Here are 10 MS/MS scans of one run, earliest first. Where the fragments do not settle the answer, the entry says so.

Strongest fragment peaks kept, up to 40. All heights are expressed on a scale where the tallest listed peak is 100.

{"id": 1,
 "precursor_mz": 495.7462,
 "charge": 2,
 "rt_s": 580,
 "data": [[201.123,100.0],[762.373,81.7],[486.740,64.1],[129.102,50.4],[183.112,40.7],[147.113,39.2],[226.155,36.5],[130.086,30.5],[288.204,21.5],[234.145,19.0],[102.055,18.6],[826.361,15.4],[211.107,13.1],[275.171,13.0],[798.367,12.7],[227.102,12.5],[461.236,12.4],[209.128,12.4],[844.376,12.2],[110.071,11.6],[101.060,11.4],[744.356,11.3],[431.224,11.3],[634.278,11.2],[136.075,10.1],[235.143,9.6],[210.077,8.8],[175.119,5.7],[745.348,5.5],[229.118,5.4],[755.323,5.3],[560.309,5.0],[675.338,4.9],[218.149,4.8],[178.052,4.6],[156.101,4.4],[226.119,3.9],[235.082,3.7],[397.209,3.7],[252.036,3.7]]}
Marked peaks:
147.11: y1 +K
218.15: y2 +A
275.17: y3 +G
560.31: y5 +RE
675.34: y6 +D
762.37: y7 +S
431.22: y8^2+ +V
229.12: b2 +EV
844.38: b8
129.10: y1-18
130.09: y1-17
744.36: y7-18
745.35: y7-17
211.11: b2-18
755.32: b7-18
826.36: b8-18
102.06: a1
201.12: a2
486.74: precursor-18^2+
Interpretation: EVSDREGAK - 0.99
Chemical formula: C39H67N13O17
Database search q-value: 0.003
Observed mass: 989.478 Da
Order taken from the database: R5-E6

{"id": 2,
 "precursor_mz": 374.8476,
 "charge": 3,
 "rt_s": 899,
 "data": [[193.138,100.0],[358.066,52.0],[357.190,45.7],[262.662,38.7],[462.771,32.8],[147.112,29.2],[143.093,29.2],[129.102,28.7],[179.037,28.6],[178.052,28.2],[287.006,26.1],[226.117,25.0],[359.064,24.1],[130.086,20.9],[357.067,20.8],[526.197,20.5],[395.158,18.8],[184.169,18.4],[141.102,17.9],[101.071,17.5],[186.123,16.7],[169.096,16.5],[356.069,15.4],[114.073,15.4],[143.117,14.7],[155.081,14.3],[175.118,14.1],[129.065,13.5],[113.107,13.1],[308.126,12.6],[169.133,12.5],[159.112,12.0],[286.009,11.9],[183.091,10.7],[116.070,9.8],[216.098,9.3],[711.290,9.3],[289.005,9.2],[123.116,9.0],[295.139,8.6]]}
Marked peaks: -
Interpretation: no confident match
Observed mass: 1121.521 Da

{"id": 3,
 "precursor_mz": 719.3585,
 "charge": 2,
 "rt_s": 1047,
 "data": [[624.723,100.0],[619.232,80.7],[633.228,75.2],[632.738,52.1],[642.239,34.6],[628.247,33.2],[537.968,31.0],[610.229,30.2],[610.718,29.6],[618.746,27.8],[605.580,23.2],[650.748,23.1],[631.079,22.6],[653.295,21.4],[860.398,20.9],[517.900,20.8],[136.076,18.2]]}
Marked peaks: -
Interpretation: no peptide assigned
Observed mass: 1436.702 Da

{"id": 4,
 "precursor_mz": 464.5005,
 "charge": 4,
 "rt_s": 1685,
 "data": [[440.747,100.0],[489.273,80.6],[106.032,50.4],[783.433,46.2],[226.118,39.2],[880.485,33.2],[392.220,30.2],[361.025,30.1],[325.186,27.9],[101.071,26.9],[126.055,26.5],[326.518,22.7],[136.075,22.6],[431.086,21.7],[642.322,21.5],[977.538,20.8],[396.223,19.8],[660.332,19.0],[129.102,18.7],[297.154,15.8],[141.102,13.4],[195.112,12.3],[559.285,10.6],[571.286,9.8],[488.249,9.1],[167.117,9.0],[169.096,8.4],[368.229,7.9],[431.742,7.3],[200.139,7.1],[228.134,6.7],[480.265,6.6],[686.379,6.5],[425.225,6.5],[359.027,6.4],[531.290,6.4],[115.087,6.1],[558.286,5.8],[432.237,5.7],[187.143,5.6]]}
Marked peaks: -
Interpretation: none found
Observed mass: 1853.973 Da

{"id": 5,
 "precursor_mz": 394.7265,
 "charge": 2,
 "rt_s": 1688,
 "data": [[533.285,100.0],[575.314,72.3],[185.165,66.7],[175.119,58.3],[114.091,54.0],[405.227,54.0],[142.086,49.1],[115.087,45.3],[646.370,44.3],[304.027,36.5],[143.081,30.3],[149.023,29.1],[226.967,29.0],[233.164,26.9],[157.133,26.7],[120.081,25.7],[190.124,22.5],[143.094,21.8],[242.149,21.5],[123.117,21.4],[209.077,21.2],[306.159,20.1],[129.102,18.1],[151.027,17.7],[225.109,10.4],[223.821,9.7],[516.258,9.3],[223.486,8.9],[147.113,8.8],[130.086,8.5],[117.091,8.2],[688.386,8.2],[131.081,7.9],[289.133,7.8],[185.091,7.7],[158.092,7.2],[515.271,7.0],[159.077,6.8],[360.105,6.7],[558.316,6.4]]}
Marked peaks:
175.12: y1 +R
306.16: y2 +M
405.23: y3 +V
533.29: y4 +Q
646.37: y5 +I
143.08: b2 +AA
158.09: y1-17
289.13: y2-17
515.27: y4-18
516.26: y4-17
115.09: a2
Interpretation: AAIQVMR - 0.95
Chemical formula: C33H61N11O9S
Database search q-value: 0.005
Observed mass: 787.438 Da
Order taken from the database: none

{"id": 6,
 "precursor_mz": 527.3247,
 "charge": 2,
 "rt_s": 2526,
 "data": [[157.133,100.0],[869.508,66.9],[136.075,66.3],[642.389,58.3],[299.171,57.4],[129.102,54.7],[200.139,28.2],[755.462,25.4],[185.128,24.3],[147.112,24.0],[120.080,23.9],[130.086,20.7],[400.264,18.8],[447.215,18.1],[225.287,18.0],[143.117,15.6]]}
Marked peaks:
147.11: y1 +K
400.26: y3 +PR
642.39: y5 +EL
869.51: y7 +NL
185.13: b2 +AI
299.17: b3 +N
129.10: y1-18
130.09: y1-17
157.13: a2
Interpretation: AINLELPRK - 0.85
Chemical formula: C47H84N14O13
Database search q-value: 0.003
Observed mass: 1052.635 Da
Order taken from the database: A1-I2, E5-L6, P7-R8

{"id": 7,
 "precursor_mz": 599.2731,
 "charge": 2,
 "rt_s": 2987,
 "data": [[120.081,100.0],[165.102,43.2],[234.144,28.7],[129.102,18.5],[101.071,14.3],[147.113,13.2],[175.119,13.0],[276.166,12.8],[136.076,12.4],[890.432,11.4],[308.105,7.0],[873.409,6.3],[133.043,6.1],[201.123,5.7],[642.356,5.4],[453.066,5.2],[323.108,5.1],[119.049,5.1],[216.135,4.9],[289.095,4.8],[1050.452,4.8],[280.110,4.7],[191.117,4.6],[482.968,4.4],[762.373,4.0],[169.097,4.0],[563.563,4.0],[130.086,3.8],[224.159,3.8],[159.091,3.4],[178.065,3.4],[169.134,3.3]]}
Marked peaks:
147.11: y1 +K
234.14: y2 +S
762.37: y6
890.43: y7 +Q
1050.45: y8 +C[Carbamidomethyl]
308.11: b2 +FC[Carbamidomethyl]
129.10: y1-18
130.09: y1-17
216.14: y2-18
873.41: y7-17
280.11: a2
201.12: internal IS
289.10: internal C[Carbamidomethyl]Q
101.07: Imm-Q
120.08: Imm-F
133.04: Imm-C(cam)
159.09: Imm-W
Interpretation: FC[Carbamidomethyl]QNWDISK - 0.90
Chemical formula: C53H76N14O16S
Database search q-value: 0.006
Observed mass: 1196.532 Da
Order taken from the database: N4-I7

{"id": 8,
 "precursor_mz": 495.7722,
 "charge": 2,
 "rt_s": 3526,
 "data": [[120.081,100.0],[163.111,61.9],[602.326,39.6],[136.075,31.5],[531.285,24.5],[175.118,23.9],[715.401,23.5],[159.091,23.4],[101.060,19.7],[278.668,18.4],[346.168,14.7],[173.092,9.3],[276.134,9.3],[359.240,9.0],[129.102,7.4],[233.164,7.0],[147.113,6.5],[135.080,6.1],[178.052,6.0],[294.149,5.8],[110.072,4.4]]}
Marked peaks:
175.12: y1 +R
359.24: y3 +AL
531.29: y5 +GD
602.33: y6 +A
715.40: y7 +L
276.13: b3 +AGF
120.08: Imm-F
Interpretation: AGFLAGDALR - 0.90
Chemical formula: C44H71N13O13
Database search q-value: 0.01
Observed mass: 989.530 Da
Order taken from the database: A1-F3, G6-D7, A8-L9

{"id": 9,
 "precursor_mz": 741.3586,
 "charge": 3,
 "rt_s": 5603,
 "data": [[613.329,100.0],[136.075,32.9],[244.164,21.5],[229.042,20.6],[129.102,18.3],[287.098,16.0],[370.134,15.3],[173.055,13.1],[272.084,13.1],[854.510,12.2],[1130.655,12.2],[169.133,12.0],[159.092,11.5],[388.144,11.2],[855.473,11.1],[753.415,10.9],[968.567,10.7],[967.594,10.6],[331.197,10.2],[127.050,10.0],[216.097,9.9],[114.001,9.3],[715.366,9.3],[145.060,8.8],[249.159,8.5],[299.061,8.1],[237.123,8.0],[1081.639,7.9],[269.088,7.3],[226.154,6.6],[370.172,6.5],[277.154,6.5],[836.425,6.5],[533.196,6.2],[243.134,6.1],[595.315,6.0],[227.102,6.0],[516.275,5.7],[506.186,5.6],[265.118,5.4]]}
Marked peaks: -
Interpretation: unassigned
Observed mass: 2221.054 Da

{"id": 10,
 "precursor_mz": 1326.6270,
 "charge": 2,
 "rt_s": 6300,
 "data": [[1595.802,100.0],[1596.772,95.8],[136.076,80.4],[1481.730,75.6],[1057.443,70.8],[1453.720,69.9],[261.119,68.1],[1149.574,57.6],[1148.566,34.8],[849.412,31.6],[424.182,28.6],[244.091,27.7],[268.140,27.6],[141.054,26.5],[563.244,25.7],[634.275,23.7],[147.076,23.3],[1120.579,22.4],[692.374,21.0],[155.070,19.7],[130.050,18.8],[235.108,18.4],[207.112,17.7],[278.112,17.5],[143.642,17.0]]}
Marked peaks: -
Interpretation: no confident match
Observed mass: 2651.239 Da

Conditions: FLAG immunoprecipitation from cell lysates; reduction with TCEP, alkylation with iodoacetamide, trypsin digestion 16 h at 37 °C, C18 cleanup; LC-MS/MS on Orbitrap, Proteome Discoverer results. Experimental condition: organism: Mycobacterium smegmatis; material: cell lysate immunoprecipitate; treatment: anti-FLAG pull-down; time: 12 h growth. Proteins were proteolysed with trypsin. Setup: orbitrap, HCD.